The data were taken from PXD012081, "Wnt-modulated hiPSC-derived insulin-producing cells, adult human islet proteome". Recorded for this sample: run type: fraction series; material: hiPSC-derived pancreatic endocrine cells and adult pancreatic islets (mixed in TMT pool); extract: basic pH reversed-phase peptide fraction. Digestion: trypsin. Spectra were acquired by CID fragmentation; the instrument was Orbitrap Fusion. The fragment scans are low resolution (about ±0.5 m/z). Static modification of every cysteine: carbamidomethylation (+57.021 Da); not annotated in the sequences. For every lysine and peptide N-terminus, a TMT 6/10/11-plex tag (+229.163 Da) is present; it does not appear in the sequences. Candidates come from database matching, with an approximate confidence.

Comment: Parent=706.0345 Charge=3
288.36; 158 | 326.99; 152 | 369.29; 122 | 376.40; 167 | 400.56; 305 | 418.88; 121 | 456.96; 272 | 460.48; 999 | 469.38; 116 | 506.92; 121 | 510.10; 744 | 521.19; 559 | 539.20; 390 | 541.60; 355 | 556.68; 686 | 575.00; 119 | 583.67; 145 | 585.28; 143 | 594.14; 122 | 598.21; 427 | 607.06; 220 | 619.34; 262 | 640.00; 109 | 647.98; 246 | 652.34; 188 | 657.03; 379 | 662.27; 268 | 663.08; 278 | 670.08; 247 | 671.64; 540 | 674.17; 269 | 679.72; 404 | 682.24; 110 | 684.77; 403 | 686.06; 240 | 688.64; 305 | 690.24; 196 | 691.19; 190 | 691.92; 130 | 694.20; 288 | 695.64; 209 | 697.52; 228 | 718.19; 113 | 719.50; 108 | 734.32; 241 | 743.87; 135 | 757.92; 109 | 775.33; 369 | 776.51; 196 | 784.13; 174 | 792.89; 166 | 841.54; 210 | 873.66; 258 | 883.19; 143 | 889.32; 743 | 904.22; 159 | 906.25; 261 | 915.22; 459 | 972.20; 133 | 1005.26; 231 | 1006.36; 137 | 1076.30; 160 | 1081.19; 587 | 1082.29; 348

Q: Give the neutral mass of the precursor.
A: A neutral mass of 2115.082 Da follows from (m/z − 1.00728) × 3.

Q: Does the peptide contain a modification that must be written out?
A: No, nothing to report.

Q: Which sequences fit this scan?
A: GDHIFLQATEGSVEDIR [secure, 99%]

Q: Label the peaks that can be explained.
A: 288.36 = y(2), 718.19 = y(6), 775.33 = y(7), 652.34 = b(4), 400.56 = b(5)(2+), 456.96 = b(6)(2+), 556.68 = b(8)(2+), 607.06 = b(9)(2+), 671.64 = b(10)(2+), 743.87 = b(12)(2+), 792.89 = b(13)(2+), 915.22 = b(15)(2+), 784.13 = b(13)-18(2+), 521.19 = b(7)(2+) or b(3)-18, 539.20 = b(3) or y(10)(2+), 776.51 = y(7) iso1

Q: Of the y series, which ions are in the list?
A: y2, y6 and y7.

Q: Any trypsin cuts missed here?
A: Missed cleavages: none.

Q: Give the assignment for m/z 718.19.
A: That peak, m/z 718.19, is y(6): the last 6 residues (SVEDIR), charge 1+.

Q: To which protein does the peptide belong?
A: Signal-induced proliferation-associated 1-like protein 3 (SIPA1L3, O60292), residues 933 to 949.